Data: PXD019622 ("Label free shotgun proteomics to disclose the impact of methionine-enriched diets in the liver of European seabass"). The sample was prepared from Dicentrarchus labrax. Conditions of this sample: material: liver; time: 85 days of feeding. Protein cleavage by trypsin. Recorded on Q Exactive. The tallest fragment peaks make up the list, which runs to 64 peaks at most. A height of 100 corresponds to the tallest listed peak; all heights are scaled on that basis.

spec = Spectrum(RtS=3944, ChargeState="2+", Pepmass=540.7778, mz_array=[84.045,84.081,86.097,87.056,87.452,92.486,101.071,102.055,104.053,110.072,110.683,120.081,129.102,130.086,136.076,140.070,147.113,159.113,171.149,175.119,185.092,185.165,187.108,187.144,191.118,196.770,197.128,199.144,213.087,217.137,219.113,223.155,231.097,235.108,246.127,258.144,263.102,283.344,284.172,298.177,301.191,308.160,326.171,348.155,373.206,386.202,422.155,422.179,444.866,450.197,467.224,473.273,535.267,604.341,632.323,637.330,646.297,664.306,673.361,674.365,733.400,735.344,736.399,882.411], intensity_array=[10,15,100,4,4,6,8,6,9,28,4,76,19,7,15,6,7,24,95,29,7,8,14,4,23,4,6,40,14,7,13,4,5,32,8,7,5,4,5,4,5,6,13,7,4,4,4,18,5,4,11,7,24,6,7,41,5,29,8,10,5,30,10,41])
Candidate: VVFAELSC[Carbamidomethyl]R 99%
Theoretical neutral mass: 1079.5434 Da
Precursor mass error: -2.1 ppm
Intensity explained: 55%
Cleavages seen: 6 of 8
Precursor neutral mass: 1079.541 Da
Assignments: 84.045: imm(E-H2O); 86.097: imm(L/I); 102.055: imm(E); 120.081: imm(F); 171.149: a2; 175.119: y1; 191.118: internal FA-CO; 199.144: b2; 219.113: internal FA; 348.155: internal FAE; 422.179: y3; 535.267: y4; 646.297: y5-H2O; 664.306: y5; 735.344: y6; 882.411: y7